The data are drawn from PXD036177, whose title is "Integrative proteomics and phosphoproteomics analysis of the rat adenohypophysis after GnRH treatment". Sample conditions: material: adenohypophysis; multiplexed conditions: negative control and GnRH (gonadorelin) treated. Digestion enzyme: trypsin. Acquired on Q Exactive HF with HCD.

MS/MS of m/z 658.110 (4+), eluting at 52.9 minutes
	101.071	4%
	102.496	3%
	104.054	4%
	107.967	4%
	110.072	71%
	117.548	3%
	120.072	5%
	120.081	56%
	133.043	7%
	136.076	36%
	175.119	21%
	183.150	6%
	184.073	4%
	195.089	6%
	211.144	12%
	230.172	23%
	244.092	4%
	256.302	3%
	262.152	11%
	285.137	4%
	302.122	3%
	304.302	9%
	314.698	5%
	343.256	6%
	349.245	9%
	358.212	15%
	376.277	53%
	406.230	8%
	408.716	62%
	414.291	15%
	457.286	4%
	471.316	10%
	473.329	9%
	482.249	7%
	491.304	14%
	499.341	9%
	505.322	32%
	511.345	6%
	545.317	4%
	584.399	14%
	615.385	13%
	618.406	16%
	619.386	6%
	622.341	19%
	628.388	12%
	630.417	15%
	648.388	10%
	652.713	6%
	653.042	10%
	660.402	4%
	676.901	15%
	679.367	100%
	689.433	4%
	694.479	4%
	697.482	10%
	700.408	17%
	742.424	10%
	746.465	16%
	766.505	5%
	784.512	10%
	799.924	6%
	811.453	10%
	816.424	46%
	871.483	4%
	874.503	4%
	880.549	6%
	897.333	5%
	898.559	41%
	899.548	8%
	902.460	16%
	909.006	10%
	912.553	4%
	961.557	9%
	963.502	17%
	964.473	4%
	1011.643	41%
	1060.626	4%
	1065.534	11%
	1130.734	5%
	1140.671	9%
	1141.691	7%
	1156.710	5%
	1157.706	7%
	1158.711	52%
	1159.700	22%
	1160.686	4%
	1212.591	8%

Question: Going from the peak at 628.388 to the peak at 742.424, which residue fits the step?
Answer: Gap 114.036: asparagine (N), residue mass 114.043.

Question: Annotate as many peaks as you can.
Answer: 376.277 (y1 +K(tmt)), 505.322 (y2 +E), 618.406 (y3 +L), 689.433 (y4 +A), 746.465 (y5 +G), 961.557 (y7 +SQ), 1060.626 (y8 +V), 343.256 (b1 +(tmt)-L), 499.341 (b3 +GV), 628.388 (b4 +E), 742.424 (b5 +N), 902.460 (b6 +C(cam)), 1065.534 (b7 +Y), 1212.591 (b8 +F), 700.408 (y11-H2O^2), 358.212 (internal FPI), 457.286 (internal PIFV), 101.071 (Q immonium), 120.081 (F immonium), 133.043 (C(cam) immonium), 136.076 (Y immonium), 230.172 (intact tag)

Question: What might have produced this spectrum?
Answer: (tmt)-LGVENC(cam)YFPIFVSQGALEK(tmt) (99%)

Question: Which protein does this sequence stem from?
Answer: Bifunctional glutamate/proline--tRNA ligase (Eprs1, A0A8I6GJ92), residues 1078 to 1096; it is shared, with other genes numbering 1.

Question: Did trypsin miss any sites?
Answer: No, none.

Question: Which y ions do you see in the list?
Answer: y1, y2, y3, y4, y5, y7 and y8.